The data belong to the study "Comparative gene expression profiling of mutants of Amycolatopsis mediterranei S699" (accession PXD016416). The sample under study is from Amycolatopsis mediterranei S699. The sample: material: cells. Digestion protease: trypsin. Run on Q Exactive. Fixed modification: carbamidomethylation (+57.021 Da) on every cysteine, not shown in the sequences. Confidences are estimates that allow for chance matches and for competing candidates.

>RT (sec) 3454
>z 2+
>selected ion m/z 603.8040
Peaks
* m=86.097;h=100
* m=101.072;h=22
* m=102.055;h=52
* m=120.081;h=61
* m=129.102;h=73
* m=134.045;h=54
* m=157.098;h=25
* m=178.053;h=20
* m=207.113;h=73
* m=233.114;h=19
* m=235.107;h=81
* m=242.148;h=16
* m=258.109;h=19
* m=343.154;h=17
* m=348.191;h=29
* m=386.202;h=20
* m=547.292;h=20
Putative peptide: SFLQALGAEGVD 0.90
Mods: none
Precursor error: +0.5 ppm
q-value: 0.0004
Protein: Trehalose-6-phosphate synthase (RAM_44490, A0A9R0P710)
Position in protein: 469-480
Taxon: Amycolatopsis mediterranei
Observed mass: 1205.593 Da
Order not shown by the fragments: S1-F2, Q4-A5, L6-G10
Labelled peaks:
134.045 y1
233.114 y2
235.107 b2
348.191 b3
547.292 b5
207.113 a2
129.102 int GV-CO
157.098 int GV
242.148 int LQ
258.109 int GAE
86.097 immonium L/I
101.072 immonium Q
102.055 immonium E
120.081 immonium F